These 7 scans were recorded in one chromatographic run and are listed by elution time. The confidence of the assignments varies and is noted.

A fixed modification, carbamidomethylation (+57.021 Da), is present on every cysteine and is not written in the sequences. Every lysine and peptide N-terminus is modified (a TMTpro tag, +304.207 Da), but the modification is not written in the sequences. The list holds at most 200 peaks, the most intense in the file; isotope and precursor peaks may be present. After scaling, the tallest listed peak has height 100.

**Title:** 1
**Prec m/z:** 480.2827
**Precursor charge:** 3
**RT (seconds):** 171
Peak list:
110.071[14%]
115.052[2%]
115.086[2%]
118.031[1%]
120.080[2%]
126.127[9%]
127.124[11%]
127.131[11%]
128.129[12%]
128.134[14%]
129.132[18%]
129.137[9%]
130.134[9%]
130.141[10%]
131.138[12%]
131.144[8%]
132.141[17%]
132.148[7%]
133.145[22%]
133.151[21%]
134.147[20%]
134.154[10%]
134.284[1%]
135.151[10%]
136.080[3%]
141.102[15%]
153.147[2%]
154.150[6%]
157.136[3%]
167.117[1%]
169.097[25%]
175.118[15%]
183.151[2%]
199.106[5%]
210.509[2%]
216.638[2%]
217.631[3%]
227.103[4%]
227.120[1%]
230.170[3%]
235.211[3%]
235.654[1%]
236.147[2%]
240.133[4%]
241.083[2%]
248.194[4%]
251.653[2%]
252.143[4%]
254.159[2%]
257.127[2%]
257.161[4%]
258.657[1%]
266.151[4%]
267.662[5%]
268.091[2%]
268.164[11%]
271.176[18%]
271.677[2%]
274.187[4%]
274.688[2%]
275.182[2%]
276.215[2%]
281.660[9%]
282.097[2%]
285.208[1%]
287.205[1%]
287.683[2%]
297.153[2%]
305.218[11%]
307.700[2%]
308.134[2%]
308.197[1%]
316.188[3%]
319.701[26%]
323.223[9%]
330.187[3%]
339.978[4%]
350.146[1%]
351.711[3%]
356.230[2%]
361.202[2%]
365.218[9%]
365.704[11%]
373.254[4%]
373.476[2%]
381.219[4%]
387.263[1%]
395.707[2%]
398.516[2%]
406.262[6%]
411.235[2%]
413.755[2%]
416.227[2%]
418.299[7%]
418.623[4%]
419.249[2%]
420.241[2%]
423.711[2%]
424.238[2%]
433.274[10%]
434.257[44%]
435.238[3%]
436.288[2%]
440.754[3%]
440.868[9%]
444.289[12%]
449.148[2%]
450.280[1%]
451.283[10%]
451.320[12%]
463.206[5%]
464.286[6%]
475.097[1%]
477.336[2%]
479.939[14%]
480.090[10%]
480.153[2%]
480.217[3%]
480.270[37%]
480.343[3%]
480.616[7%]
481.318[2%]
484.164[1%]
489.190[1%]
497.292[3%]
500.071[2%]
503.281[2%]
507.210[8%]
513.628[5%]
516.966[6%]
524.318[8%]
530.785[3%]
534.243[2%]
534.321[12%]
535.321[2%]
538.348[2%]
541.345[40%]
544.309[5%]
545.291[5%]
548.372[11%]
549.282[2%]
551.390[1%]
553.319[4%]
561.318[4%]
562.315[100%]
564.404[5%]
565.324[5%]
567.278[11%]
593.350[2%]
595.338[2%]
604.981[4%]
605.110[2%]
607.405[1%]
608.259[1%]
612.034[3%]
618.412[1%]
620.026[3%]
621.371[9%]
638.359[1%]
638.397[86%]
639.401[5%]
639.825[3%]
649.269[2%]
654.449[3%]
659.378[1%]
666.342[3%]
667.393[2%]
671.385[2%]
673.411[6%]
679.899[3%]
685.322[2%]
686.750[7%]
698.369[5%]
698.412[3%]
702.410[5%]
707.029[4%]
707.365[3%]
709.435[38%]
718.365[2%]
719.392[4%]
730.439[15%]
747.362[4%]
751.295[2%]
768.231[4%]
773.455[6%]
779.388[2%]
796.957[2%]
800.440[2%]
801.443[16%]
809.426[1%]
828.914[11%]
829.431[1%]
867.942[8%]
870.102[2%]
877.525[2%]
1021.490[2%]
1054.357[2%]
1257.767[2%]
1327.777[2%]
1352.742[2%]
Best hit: Q[+0.9840]QPAAPPAVVR - 95% or QQ[+0.9840]PAAPPAVVR - 5%
Elemental formula: C58[13C]7H108N16[15N]2O18
From protein: Myelin-associated oligodendrocyte basic protein (MOBP, Q13875)
Neutral mass: 1437.826 Da
Interpreted peaks under the best match: 126.127 reporter | 127.124 reporter | 127.131 reporter | 128.129 reporter | 128.134 reporter | 129.132 reporter | 129.137 reporter | 130.134 reporter | 130.141 reporter | 131.138 reporter | 131.144 reporter | 132.141 reporter | 132.148 reporter | 133.145 reporter | 133.151 reporter | 134.147 reporter | 134.154 reporter | 135.151 reporter | 141.102 int(PA-CO) | 169.097 int(PA) | 175.118 y1+ | 240.133 int(PAA) | 257.161 y2-NH3+ | 266.151 int(APP) | 268.164 int(PAV) | 271.176 y5++ | 271.677 y5++ M+1 | 274.187 y2+ | 297.153 int(QPA) | 319.701 y6++ | 356.230 y3-NH3+ | 365.218 int(PPAV) | 373.254 y3+ | 406.262 a1+ | 434.257 b1+ | 444.289 y4+ | 464.286 int(PPAVV) | 524.318 y5-NH3+ | 534.321 a2+ | 535.321 a2+ M+1 | 541.345 y5+ | 544.309 b2-H2O+ | 545.291 b2-NH3+ | 562.315 b2+ | 621.371 y6-NH3+ | 638.397 y6+ | 639.401 y6+ M+1 | 709.435 y7+ | 801.443 b5+ | 877.525 y9+

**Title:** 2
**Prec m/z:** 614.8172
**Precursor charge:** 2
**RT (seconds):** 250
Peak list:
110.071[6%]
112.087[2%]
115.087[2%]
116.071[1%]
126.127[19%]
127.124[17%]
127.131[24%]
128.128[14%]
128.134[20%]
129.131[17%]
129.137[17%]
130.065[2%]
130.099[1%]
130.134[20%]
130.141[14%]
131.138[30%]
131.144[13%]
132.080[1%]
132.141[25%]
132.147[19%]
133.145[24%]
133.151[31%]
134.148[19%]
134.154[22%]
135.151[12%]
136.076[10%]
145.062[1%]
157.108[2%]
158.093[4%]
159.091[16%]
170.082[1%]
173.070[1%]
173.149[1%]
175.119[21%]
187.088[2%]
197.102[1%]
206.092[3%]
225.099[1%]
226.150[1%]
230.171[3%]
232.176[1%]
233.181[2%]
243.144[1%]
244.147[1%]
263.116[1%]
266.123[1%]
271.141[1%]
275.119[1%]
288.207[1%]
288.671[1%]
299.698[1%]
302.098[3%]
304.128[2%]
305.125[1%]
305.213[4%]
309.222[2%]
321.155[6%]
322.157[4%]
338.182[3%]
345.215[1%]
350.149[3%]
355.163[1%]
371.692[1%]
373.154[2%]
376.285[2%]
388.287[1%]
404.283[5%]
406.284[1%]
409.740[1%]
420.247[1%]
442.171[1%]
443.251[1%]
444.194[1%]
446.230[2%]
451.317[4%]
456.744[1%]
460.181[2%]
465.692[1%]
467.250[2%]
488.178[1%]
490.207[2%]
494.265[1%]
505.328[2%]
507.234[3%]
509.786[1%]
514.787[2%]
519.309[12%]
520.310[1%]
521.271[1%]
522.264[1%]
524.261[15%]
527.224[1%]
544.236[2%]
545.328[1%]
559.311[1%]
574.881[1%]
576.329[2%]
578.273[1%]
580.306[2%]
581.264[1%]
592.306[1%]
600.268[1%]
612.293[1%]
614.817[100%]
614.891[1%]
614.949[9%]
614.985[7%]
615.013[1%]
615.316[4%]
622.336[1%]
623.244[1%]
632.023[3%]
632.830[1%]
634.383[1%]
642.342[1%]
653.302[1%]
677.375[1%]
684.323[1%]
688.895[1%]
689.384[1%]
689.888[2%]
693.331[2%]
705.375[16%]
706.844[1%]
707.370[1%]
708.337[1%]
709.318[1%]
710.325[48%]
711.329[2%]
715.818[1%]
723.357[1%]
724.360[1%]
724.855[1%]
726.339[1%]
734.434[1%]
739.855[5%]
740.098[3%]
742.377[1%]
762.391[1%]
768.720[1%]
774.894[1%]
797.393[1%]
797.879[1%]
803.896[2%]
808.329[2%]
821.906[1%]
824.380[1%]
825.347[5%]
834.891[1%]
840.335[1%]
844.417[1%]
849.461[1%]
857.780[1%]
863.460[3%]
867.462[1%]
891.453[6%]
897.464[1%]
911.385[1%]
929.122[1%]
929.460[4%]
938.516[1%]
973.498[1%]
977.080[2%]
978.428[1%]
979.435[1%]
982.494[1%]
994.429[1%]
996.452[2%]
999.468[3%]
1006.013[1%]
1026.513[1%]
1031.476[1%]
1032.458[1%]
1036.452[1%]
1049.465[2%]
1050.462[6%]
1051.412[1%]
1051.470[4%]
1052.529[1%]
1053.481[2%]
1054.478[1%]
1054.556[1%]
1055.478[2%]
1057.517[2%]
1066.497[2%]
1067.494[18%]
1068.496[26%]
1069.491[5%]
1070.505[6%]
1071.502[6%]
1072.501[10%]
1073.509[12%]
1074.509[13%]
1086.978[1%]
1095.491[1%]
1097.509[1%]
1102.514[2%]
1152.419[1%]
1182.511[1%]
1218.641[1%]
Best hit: VDGEWYR - 99%
Elemental formula: C50[13C]7H82N12[15N]2O16
From protein: Staphylococcal nuclease domain-containing protein 1 (SND1, Q7KZF4)
Neutral mass: 1227.620 Da
Peptide ends: one end was not made by the enzyme
Interpreted peaks: 112.087 immonium R-NH3 | 126.127 reporter | 127.124 reporter | 127.131 reporter | 128.128 reporter | 128.134 reporter | 129.131 reporter | 129.137 reporter | 130.134 reporter | 130.141 reporter | 131.138 reporter | 131.144 reporter | 132.141 reporter | 132.147 reporter | 133.145 reporter | 133.151 reporter | 134.148 reporter | 134.154 reporter | 135.151 reporter | 136.076 immonium Y | 157.108 y1-H2O+ | 158.093 y1-NH3+ | 159.091 immonium W | 175.119 y1+ | 302.098 int(DGE) | 305.213 intact tag | 321.155 y2-NH3+ | 322.157 int(WY-CO) | 338.182 y2+ | 350.149 int(WY) | 376.285 a1+ | 404.283 b1+ | 488.178 int(DGEW) | 507.234 y3-NH3+ | 519.309 b2+ | 520.310 b2+ M+1 | 524.261 y3+ | 576.329 b3+ | 614.817 precursor++ | 653.302 y4+ | 677.375 a4+ | 705.375 b4+ | 710.325 y5+ | 711.329 y5+ M+1 | 808.329 y6-NH3+ | 825.347 y6+ | 863.460 a5+ | 891.453 b5+

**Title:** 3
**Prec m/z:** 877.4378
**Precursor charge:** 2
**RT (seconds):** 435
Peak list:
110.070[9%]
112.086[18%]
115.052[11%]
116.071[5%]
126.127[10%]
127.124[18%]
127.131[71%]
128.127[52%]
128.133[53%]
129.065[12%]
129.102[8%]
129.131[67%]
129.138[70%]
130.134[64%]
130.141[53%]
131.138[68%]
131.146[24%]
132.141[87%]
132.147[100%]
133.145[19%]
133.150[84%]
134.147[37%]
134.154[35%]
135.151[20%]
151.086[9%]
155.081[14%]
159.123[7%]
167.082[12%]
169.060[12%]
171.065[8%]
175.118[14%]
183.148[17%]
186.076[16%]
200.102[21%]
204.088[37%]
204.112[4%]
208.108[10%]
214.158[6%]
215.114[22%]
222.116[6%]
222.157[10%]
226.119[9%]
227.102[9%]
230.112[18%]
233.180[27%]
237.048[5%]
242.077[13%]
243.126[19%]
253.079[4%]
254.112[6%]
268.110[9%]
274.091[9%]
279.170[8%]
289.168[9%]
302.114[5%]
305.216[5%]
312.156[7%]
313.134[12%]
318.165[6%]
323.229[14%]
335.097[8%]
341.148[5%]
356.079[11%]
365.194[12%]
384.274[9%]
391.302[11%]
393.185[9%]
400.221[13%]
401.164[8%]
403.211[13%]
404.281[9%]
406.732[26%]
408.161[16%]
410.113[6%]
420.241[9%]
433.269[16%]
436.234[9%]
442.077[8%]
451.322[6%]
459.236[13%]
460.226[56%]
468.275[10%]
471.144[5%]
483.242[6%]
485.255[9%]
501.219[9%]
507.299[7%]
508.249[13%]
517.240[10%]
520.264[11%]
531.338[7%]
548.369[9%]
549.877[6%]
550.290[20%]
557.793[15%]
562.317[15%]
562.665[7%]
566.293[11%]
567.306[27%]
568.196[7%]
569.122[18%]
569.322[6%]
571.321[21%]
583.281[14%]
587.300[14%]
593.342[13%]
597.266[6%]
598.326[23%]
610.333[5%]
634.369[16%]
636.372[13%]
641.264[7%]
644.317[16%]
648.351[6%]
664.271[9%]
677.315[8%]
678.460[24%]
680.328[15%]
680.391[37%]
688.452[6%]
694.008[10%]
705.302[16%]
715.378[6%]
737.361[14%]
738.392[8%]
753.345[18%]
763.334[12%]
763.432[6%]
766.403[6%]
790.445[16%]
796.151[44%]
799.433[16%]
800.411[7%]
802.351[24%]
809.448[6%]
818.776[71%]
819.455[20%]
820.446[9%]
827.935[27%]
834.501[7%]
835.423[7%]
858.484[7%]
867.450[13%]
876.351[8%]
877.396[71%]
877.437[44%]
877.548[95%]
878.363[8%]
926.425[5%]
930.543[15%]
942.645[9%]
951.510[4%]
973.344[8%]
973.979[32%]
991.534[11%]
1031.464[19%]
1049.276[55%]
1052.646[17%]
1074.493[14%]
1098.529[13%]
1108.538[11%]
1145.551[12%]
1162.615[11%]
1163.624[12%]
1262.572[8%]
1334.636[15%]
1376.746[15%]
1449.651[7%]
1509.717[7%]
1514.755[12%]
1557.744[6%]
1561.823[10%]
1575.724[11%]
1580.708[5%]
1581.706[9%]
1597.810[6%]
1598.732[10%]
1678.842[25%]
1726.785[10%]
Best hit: DFLPVDTSN[+0.9840]NNGR - 55% or none of these - 45%
Neutral mass: 1752.861 Da
Interpreted peaks: 112.086 immonium R-NH3 | 126.127 reporter | 127.124 reporter | 127.131 reporter | 128.127 reporter | 128.133 reporter | 129.131 reporter | 129.138 reporter | 130.134 reporter | 130.141 reporter | 131.138 reporter | 131.146 reporter | 132.141 reporter | 132.147 reporter | 133.145 reporter | 133.150 reporter | 134.147 reporter | 134.154 reporter | 135.151 reporter | 175.118 y1+ | 215.114 y2-NH3+ | 305.216 intact tag | 420.241 b1+ | 460.226 y4+ | 567.306 b2+ | 680.391 b3+ | 763.334 y7+ | 877.437 precursor++ | 991.534 b6+ | 1074.493 y10+ | 1334.636 y12+

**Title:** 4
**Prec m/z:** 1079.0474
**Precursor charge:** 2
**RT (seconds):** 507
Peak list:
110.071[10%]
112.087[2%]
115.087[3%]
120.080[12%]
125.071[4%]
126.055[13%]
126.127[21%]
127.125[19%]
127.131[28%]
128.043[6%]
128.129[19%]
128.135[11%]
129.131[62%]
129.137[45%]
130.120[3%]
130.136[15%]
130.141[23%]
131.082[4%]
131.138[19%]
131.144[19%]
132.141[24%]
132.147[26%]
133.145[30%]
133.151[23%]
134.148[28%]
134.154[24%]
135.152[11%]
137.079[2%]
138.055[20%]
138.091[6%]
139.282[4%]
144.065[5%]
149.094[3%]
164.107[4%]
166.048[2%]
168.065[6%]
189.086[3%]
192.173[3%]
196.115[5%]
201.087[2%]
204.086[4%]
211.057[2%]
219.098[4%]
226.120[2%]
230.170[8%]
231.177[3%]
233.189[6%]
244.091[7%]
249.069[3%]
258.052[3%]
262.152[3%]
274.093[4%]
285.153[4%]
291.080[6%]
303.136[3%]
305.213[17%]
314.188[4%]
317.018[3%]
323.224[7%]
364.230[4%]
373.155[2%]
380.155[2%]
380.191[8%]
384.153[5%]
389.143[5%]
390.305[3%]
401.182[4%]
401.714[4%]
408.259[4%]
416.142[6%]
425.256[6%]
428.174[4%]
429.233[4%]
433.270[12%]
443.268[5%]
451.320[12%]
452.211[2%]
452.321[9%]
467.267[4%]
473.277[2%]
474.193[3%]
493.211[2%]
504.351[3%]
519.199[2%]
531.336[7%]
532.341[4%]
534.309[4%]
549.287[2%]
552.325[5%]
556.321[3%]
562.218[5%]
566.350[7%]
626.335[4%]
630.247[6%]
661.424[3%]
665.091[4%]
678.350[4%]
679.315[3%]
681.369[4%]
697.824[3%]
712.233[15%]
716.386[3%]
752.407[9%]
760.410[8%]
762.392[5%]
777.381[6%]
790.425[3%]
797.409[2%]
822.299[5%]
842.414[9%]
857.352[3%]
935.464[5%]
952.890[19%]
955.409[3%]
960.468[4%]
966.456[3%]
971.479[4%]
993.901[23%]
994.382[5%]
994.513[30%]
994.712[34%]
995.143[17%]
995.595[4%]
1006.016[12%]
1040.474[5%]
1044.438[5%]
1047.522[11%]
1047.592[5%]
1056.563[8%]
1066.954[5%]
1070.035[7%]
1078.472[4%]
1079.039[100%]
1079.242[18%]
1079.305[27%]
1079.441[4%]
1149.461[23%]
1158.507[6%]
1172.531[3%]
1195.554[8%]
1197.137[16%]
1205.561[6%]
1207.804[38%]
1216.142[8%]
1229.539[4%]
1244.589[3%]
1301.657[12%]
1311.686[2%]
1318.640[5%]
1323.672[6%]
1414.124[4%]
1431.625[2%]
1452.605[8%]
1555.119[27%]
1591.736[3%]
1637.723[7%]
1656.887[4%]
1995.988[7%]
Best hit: SESAYESFLSADDK - 80% or none of these - 20%
Neutral mass: 2156.080 Da
Interpreted peaks: 120.080 immonium F | 126.127 reporter | 127.125 reporter | 127.131 reporter | 128.129 reporter | 128.135 reporter | 129.131 reporter | 129.137 reporter | 130.136 reporter | 130.141 reporter | 131.138 reporter | 131.144 reporter | 132.141 reporter | 132.147 reporter | 133.145 reporter | 133.151 reporter | 134.148 reporter | 134.154 reporter | 135.152 reporter | 305.213 intact tag | 451.320 y1+ | 566.350 y2+ | 681.369 y3+ | 752.407 y4+ | 842.414 b5+ | 1040.474 b7-H2O+ | 1070.035 precursor-H2O++ | 1079.039 precursor++ | 1205.561 b8+ | 1318.640 b9+ | 1591.736 b12+

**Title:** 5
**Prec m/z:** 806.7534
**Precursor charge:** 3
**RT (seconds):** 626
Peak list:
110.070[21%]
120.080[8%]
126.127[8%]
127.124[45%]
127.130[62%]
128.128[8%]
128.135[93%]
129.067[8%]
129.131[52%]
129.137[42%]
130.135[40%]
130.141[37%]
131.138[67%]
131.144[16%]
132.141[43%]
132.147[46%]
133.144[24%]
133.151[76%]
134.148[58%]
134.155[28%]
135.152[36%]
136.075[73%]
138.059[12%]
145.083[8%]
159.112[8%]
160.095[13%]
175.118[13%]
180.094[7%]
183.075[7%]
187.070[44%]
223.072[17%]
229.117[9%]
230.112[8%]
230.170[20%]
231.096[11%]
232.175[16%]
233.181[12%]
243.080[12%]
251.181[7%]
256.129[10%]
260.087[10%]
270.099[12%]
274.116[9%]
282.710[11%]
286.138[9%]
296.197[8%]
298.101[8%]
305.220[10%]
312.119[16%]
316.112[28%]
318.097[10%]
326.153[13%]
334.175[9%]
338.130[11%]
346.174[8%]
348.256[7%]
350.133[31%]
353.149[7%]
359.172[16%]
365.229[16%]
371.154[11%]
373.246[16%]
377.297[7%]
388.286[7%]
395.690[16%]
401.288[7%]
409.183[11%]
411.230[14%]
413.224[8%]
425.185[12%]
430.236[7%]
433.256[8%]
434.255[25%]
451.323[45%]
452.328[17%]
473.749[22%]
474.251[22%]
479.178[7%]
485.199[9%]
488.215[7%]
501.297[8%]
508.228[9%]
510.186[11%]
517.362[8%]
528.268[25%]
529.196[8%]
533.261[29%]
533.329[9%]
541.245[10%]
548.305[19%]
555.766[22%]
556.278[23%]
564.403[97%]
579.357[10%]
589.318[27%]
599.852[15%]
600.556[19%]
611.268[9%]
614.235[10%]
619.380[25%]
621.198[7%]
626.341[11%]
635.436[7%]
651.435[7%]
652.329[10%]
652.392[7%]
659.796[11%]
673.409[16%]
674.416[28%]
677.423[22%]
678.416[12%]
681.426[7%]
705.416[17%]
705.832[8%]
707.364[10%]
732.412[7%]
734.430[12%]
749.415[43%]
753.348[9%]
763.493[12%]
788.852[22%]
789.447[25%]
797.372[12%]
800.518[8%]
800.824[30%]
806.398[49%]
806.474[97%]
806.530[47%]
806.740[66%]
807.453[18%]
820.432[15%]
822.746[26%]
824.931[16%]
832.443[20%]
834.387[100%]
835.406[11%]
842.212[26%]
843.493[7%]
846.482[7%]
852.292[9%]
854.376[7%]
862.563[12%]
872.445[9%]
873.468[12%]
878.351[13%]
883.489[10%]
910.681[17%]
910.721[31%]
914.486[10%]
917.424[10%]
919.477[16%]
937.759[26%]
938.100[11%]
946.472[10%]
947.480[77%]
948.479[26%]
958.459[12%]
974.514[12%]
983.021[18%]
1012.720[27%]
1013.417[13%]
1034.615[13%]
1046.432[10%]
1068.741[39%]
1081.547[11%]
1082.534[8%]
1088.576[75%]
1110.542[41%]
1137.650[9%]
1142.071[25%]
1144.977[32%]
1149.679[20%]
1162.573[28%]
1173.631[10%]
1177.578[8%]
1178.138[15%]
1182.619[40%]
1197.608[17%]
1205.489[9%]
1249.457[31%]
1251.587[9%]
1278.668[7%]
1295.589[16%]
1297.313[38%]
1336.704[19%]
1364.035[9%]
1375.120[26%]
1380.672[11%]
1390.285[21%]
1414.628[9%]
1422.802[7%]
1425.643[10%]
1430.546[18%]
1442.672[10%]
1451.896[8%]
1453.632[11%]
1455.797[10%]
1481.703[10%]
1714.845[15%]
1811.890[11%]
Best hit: EGGGNN[+0.9840]LYGEEMVQALK - 65% or EGGGN[+0.9840]NLYGEEMVQALK - 35%
From protein: Glutathione synthetase (GSS, P48637)
Neutral mass: 2417.238 Da
Interpreted peaks under the best match: 126.127 reporter | 127.124 reporter | 127.130 reporter | 128.128 reporter | 128.135 reporter | 129.131 reporter | 129.137 reporter | 130.135 reporter | 130.141 reporter | 131.138 reporter | 131.144 reporter | 132.141 reporter | 132.147 reporter | 133.144 reporter | 133.151 reporter | 134.148 reporter | 134.155 reporter | 135.152 reporter | 136.075 immonium Y | 282.710 y2++ | 298.101 int(GEE-H2O) | 316.112 int(GEE) | 334.175 int(LYG) | 350.133 int(YGE) | 359.172 int(MVQ) | 434.255 b1+ | 451.323 y1+ | 452.328 y1+ M+1 | 479.178 int(YGEE) | 488.215 int(EMVQ) | 548.305 b3+ | 564.403 y2+ | 626.341 y8++ | 635.436 y3+ | 763.493 y4+ | 806.398 a6+ | 834.387 b6+ | 862.563 y5+ | 919.477 a7+ | 947.480 b7+ | 948.479 b7+ M+1 | 1110.542 b8+ | 1425.643 b11+

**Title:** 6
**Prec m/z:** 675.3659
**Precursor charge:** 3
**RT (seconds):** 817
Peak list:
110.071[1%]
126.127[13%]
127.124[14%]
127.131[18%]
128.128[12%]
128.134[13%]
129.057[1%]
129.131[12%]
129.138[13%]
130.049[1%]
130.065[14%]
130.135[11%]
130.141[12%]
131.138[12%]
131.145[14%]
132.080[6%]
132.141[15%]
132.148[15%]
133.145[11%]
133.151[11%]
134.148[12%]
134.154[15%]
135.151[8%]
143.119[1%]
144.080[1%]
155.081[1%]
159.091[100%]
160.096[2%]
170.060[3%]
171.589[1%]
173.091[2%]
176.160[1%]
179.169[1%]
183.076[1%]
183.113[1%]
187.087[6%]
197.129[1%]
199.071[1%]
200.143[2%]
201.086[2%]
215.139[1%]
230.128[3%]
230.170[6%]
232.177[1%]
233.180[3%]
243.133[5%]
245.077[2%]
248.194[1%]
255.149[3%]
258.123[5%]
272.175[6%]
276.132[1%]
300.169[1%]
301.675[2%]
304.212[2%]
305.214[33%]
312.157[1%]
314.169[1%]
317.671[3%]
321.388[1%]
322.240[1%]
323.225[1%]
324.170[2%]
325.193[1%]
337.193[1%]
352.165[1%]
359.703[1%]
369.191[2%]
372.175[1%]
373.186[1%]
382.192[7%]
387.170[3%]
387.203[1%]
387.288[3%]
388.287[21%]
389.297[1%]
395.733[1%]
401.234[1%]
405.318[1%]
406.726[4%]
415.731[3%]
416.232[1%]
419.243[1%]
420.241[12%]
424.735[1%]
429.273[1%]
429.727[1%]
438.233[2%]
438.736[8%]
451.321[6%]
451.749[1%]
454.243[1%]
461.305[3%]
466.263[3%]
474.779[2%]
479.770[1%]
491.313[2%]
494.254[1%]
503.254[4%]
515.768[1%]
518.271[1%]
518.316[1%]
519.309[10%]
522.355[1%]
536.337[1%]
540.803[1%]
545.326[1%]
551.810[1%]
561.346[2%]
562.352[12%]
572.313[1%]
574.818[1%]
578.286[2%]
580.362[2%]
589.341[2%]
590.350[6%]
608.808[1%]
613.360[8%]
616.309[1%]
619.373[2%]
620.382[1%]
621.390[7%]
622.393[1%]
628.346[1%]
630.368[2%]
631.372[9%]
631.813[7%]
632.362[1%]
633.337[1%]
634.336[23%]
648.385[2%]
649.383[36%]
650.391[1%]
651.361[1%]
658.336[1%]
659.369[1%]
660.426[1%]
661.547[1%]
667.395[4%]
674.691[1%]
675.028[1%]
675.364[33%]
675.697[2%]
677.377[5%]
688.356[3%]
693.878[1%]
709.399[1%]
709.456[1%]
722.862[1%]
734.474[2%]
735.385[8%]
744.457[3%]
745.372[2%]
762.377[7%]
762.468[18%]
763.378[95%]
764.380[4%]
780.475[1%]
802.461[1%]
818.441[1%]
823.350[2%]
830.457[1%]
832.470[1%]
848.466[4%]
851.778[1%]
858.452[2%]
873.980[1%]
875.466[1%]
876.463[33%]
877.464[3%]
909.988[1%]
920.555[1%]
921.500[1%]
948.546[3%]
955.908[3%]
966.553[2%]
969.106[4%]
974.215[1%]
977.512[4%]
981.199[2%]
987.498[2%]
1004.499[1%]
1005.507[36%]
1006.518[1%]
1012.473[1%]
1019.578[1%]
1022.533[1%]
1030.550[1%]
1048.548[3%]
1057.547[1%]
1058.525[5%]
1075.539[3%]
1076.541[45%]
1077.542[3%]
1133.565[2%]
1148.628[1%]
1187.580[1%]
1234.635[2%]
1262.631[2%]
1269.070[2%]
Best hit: none found
Neutral mass: 2023.076 Da

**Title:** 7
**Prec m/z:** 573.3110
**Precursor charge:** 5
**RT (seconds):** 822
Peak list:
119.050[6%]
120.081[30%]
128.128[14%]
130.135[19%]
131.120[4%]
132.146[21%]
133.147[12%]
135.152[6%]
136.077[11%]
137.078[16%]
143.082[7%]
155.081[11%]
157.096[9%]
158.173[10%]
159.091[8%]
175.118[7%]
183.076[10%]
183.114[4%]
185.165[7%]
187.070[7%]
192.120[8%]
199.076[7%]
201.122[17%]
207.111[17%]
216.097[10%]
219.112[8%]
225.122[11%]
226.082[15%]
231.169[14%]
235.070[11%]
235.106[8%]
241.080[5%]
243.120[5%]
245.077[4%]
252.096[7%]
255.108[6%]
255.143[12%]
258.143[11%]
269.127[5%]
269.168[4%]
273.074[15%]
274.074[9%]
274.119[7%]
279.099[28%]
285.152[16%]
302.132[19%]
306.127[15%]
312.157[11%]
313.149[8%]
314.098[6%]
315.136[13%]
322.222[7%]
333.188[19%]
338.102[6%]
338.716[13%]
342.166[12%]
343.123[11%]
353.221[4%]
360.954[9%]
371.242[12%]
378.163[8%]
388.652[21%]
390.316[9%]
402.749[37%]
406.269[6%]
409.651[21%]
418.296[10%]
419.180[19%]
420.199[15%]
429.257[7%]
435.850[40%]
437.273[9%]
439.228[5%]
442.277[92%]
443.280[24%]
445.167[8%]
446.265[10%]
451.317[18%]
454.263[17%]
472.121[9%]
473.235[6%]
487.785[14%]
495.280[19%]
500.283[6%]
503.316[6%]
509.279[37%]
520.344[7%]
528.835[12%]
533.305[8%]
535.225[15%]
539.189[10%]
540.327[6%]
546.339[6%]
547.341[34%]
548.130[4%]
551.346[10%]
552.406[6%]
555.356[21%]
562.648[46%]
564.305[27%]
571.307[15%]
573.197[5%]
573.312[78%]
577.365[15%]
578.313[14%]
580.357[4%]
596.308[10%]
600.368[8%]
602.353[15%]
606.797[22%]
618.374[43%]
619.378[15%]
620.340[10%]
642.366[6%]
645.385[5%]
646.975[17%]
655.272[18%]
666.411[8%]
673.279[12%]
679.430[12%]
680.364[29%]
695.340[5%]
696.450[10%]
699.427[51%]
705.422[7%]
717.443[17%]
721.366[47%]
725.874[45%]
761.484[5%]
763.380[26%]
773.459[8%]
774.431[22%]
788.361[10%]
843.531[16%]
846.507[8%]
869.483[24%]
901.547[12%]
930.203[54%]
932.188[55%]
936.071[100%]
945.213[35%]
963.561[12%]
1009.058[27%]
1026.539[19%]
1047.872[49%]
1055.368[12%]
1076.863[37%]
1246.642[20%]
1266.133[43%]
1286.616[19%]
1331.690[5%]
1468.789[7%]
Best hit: EIAVGDSEGQIVIYDVGEQIAVPR isolated at M+1 - 90%
Elemental formula: C120[13C]7H206N30[15N]2O42
From protein: Cytoplasmic dynein 1 intermediate chain 2 (DYNC1I2, Q13409)
Neutral mass: 2861.519 Da (M+1 peak)
Interpreted peaks: 128.128 reporter | 130.135 reporter | 132.146 reporter | 133.147 reporter | 135.152 reporter | 136.077 immonium Y | 175.118 y1+ | 255.143 y2-NH3+ | 371.242 y3+ | 406.269 a1+ | 442.277 y4+ | 443.280 y4+ M+1 | 547.341 b2+ | 555.356 y5+ | 600.368 b3-H2O+ | 618.374 b3+ | 619.378 b3+ M+1 | 680.364 y12++ | 699.427 b4-H2O+ | 717.443 b4+ | 869.483 y8+ | 1246.642 y11+

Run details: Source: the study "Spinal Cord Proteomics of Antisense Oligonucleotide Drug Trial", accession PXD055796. Biological source: Homo sapiens. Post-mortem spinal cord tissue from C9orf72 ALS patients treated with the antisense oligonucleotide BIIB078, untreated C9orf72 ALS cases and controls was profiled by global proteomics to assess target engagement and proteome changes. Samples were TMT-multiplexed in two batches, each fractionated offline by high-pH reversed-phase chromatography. Recorded for this sample: run type: fraction series; material: spinal cord tissue; extract: high-pH reversed-phase peptide fraction; fraction: 58. The digest was prepared with trypsin. Fragmentation by HCD; spectra measured on Orbitrap Astral.